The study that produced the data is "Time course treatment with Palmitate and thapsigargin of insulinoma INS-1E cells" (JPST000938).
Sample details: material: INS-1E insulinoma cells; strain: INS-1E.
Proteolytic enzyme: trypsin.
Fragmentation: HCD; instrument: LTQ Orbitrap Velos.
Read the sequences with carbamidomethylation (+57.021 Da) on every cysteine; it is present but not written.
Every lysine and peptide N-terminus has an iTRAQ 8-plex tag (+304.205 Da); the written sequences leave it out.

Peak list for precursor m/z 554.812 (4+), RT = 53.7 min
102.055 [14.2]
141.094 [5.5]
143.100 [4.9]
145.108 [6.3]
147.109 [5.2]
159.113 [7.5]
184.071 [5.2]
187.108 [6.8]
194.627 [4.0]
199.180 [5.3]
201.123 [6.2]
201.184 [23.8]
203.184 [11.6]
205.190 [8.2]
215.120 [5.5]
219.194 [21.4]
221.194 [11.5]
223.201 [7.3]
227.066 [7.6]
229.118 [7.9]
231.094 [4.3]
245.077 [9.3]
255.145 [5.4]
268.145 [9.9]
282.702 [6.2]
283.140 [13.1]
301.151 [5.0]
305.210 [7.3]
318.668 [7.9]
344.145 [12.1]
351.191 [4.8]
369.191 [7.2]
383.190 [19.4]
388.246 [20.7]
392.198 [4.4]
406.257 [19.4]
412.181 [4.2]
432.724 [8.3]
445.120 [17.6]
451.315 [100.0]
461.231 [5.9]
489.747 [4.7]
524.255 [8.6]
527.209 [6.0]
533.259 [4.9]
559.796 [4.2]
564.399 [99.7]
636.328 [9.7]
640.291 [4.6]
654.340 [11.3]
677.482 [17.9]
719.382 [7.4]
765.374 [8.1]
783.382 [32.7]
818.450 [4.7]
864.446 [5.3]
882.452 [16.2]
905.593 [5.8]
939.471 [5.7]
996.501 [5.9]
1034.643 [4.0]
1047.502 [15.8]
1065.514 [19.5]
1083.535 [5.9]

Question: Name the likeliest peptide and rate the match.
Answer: TM[Oxidation]TEVGGSVEDLILK - 99%

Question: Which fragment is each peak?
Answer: 451.315 y1 | 564.399 y2 | 783.382 b4 | 1065.514 b8-H2O | 406.257 b1 | 677.482 y3 | 882.452 b5 | 102.055 Imm-E | 344.145 internal-VED | 654.340 b3 | 636.328 b3-H2O | 245.077 internal-ED | 765.374 b4-H2O | 229.118 internal-EV | 227.066 internal-ED-H2O | 159.113 internal-SV-CO | 719.382 b4-CH4SO | 305.210 whole tag | 187.108 internal-SV | 201.123 internal-EV-CO | 282.702 y2++ | 996.501 b7 | 1083.535 b8 | 905.593 y5 | 939.471 b6 | 864.446 b5-H2O | 301.151 internal-VGGS | 818.450 b5-CH4SO | 231.094 internal-TE | 1034.643 y6

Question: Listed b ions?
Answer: b1, b3, b4, b5, b6, b7 and b8.

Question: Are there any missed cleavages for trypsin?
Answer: No missed sites.